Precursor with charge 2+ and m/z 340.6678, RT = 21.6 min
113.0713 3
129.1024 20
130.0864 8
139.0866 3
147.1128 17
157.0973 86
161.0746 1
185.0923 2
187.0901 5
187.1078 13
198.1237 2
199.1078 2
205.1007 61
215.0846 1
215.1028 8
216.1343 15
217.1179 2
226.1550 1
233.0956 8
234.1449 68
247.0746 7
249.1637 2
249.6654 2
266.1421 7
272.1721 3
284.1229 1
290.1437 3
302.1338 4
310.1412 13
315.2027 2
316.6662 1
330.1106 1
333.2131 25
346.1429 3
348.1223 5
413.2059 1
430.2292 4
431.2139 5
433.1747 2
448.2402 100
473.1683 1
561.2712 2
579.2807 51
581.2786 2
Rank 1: TMDVSK
How sure: 99%
Mods: none
Molecular formula: C27H49N7O11S
Theoretical neutral mass: 679.3211 Da
Error: -0.0 ppm
Matched intensity: 76%
Neutral mass: 679.321 Da
Residues the ladder does not order: none
Explained peaks:
y(1)-H2O 129.1024
y(1)-NH3 130.0864
y(1) 147.1128
int VS 187.1078
a(2) 205.1007
b(2)-H2O 215.0846
int DV 215.1028
y(2)-H2O 216.1343
y(2)-NH3 217.1179
b(2) 233.0956
y(2) 234.1449
int MD 247.0746
int DVS-H2O 284.1229
y(5)++ 290.1437
int DVS 302.1338
y(3)-H2O 315.2027
b(3)-H2O 330.1106
y(3) 333.2131
int MDV 346.1429
b(3) 348.1223
y(4)-H2O 430.2292
y(4)-NH3 431.2139
int MDVS 433.1747
y(4) 448.2402
y(5)-H2O 561.2712
y(5) 579.2807

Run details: This one is from Homo sapiens. Digestion enzyme: trypsin. The method of fragmentation was HCD.